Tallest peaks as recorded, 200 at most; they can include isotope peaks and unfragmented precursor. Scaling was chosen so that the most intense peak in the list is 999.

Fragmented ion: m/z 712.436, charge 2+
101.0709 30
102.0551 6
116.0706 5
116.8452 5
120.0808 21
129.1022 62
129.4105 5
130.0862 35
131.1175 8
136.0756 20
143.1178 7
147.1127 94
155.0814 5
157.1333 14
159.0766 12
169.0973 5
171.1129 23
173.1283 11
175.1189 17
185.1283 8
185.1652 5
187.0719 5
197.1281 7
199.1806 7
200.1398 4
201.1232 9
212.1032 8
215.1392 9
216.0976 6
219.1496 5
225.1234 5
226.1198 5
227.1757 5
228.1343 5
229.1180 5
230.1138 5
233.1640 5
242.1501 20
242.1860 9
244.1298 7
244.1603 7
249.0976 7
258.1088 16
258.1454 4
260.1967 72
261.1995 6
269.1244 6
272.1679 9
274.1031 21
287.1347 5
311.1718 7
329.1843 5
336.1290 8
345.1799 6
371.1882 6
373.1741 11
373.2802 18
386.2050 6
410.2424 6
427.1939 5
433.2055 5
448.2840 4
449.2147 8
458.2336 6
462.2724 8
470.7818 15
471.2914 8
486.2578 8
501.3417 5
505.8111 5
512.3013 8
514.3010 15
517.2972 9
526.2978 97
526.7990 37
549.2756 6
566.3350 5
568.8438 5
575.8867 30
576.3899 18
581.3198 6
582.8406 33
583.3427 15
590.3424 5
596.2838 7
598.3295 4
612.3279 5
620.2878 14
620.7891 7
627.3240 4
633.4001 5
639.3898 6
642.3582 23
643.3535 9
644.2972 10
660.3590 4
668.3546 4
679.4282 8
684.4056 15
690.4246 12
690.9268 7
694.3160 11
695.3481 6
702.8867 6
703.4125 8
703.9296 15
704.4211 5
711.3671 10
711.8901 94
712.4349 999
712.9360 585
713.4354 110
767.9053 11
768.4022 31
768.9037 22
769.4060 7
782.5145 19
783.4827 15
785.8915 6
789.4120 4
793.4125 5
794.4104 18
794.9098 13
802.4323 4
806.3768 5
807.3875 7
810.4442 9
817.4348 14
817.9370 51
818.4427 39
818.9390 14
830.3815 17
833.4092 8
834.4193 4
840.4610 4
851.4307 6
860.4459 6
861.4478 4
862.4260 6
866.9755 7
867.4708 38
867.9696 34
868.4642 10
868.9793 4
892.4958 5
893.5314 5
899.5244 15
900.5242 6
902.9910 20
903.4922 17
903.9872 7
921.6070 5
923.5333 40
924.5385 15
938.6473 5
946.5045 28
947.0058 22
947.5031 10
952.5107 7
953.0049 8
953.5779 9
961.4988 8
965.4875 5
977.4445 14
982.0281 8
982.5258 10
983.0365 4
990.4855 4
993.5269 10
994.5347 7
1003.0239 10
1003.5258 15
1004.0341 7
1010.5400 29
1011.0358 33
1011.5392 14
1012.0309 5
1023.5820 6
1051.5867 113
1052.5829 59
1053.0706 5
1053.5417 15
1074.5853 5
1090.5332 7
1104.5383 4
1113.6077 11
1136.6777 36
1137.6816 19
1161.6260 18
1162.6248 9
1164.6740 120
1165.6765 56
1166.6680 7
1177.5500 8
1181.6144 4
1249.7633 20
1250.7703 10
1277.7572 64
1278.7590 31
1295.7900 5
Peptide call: TGDVLRPALQIIK - confident, 99%
Formula: C64H114N18O18; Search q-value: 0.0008; Precursor neutral mass: 1422.857 Da; Peptide ends: one end was not made by the enzyme; Order not shown by the fragments: T1-G2, P7-A8
Assignments: 712.4349 [prec²⁺], 712.9360 [prec²⁺+i], 1164.6740 [b11], 1051.5867 [b10], 713.4354 [prec²⁺+2i], 526.2978 [b10²⁺], 147.1127 [y1], 260.1967 [y2], 1277.7572 [b12], 129.1022 [y1-H2O], 1052.5829 [b10+i], 1165.6765 [b11+i], 923.5333 [b9], 526.7990 [b10²⁺+i], 1136.6777 [a11], 130.0862 [y1-NH3], 582.8406 [b11²⁺], 1278.7590 [b12+i], 575.8867 [y10²⁺], 101.0709 [Q immonium], 642.3582 [b6], 274.1031 [b3], 242.1501 [internal LQ], 1249.7633 [a12], 782.5145 [y7], 1137.6816 [a11+i], 373.2802 [y3], 576.3899 [y10²⁺+i], 924.5385 [b9+i], 583.3427 [b11²⁺+i], 157.1333 [internal AL-CO], 159.0766 [b2], 373.1741 [b4], 1250.7703 [a12+i], 810.4442 [b8], 517.2972 [b10-H2O²⁺], 242.1860 [y2-H2O], 462.2724 [b9²⁺], 185.1283 [internal AL], 486.2578 [b5], 199.1806 [internal II-CO], 261.1995 [y2+i], 410.2424 [internal PALQ], 345.1799 [a4], 633.4001 [y11²⁺], 227.1757 [internal II], 169.0973 [internal PA], 793.4125 [b8-NH3], 501.3417 [y4]

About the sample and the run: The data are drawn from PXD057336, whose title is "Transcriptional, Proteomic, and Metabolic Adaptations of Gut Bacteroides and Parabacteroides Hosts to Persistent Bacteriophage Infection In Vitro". Peptides were produced with trypsin as the protease. Data were collected with HCD fragmentation on Orbitrap Exploris 480.